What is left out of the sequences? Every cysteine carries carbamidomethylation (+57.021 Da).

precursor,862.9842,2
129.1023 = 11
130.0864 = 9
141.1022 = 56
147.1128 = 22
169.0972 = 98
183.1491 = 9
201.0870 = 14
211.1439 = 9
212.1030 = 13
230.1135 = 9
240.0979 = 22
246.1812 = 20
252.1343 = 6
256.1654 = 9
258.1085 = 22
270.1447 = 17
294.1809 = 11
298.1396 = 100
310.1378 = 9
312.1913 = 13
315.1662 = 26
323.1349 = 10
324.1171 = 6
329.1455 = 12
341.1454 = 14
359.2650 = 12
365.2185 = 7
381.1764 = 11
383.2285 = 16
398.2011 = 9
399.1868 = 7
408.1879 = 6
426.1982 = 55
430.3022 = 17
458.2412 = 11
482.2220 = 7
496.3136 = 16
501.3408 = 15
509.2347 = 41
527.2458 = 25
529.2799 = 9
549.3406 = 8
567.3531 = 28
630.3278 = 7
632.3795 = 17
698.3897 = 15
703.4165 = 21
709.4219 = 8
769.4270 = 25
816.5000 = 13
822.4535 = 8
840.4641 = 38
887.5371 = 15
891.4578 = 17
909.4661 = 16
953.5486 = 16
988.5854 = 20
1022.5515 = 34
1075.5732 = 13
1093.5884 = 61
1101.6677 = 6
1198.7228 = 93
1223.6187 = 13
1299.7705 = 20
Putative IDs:
  PAEQTPLTALAMAALVK, 0.99
PTMs: none; Elemental formula: C77H133N19O23S; Calculated mass: 1723.9542 Da; Precursor mass error: -0.2 ppm; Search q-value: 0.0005
What each peak is:
129.1023 = 11 y1-H2O
130.0864 = 9 y1-NH3
141.1022 = 56 a2
147.1128 = 22 y1
169.0972 = 98 b2
183.1491 = 9 internal PL-CO
201.0870 = 14 internal AE
211.1439 = 9 internal PL
212.1030 = 13 internal QT-H2O
230.1135 = 9 internal QT
240.0979 = 22 internal EQ-H2O
246.1812 = 20 y2
252.1343 = 6 ?
256.1654 = 9 internal ALA
258.1085 = 22 internal EQ
270.1447 = 17 a3
294.1809 = 11 internal TPL-H2O
298.1396 = 100 b3
310.1378 = 9 ?
312.1913 = 13 internal TPL
315.1662 = 26 ?
323.1349 = 10 ?
324.1171 = 6 ?
329.1455 = 12 internal AEQ
341.1454 = 14 ?
359.2650 = 12 y3
365.2185 = 7 ?
381.1764 = 11 ?
383.2285 = 16 internal PLTA
398.2011 = 9 a4
399.1868 = 7 ?
408.1879 = 6 b4-H2O
426.1982 = 55 b4
430.3022 = 17 y4
458.2412 = 11 ?
482.2220 = 7 ?
496.3136 = 16 internal PLTAL
501.3408 = 15 y5
509.2347 = 41 b5-H2O
527.2458 = 25 b5
529.2799 = 9 ?
549.3406 = 8 ?
567.3531 = 28 internal PLTALA
630.3278 = 7 ?
632.3795 = 17 y6
698.3897 = 15 ?
703.4165 = 21 y7
709.4219 = 8 ?
769.4270 = 25 ?
816.5000 = 13 y8
822.4535 = 8 ?
840.4641 = 38 ?
887.5371 = 15 y9
891.4578 = 17 b9-H2O
909.4661 = 16 b9
953.5486 = 16 ?
988.5854 = 20 y10
1022.5515 = 34 b10
1075.5732 = 13 b11-H2O
1093.5884 = 61 b11
1101.6677 = 6 y11
1198.7228 = 93 y12
1223.6187 = 13 ?
1299.7705 = 20 y13

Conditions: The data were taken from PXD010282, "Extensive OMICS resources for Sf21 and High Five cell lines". Species in the dataset: Spodoptera frugiperda and Trichoplusia ni. The protease used was trypsin. Fragments with a clear isotope pattern were recalculated as singly charged ions.